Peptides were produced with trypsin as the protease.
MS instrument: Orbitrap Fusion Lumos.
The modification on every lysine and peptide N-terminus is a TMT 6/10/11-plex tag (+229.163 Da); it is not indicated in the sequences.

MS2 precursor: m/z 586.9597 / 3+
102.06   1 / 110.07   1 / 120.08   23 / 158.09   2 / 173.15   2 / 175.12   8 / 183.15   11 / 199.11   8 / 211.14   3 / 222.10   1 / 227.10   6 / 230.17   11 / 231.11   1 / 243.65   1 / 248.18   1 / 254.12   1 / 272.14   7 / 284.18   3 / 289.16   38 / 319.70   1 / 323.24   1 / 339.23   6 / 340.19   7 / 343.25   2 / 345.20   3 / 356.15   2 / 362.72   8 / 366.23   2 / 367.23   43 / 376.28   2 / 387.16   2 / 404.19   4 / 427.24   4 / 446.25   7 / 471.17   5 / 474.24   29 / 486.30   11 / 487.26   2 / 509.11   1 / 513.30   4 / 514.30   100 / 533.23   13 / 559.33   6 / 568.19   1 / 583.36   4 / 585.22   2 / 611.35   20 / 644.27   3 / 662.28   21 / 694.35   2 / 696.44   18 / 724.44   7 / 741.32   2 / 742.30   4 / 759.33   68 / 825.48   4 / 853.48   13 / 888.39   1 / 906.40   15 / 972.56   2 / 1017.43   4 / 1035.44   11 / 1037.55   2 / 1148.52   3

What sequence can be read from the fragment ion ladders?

The precursor at m/z 586.9597 with charge 3+ has a neutral mass of 1757.857 Da.

The y series is read from the C-terminus and starts from water plus a proton (19.018):
y1 175.12: +156.10 = R
y2 289.16: +114.04 = N
y3 404.19: +115.03 = D
y4 533.23: +129.04 = E
y5 662.28: +129.05 = E
y6 759.33: +97.05 = P
y7 906.40: +147.07 = F
y8 1035.44: +129.04 = E
y9 1148.52: +113.08 = L/I
Subtracting the last y ion from MH+: 610.34 = a gap of unknown composition

Here is the b series, read from the N-terminus and starting from a proton (1.007):
b1 367.23: +366.22 = H with the terminal +229.16
b2 514.30: +147.07 = F
b3 611.35: +97.05 = P
b4 724.44: +113.09 = L/I
b5 853.48: +129.04 = E

The matching peptide is HFPIEFPEEDNR; 1757.858 Da is its calculated mass. The steps do not tell L from I, so the letters chosen there are not shown by the ladders.

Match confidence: 0.99
Ions assigned:
mz,ion
514.30,b2
759.33,y6
367.23,b1
289.16,y2
120.08,imm(F)
662.28,y5
611.35,b3
696.44,a4
906.40,y7
533.23,y4
853.48,b5
1035.44,y8
230.17,cleaved tag
486.30,a2
183.15,PI-CO internal
175.12,y1
199.11,PE-CO internal
362.72,b4²⁺
724.44,b4
340.19,PIE internal
272.14,y2-NH3
227.10,PE internal
339.23,a1
471.17,PEED internal
427.24,b5²⁺
742.30,y6-NH3
825.48,a5
1017.43,y8-H2O
583.36,a3
404.19,y3
644.27,y5-H2O
211.14,PI internal
1148.52,y9
356.15,PEE internal
158.09,y1-NH3
487.26,FPIE internal
387.16,y3-NH3
585.22,PEEDN internal
741.32,y6-H2O
888.39,y7-H2O
110.07,imm(H)
102.06,imm(E)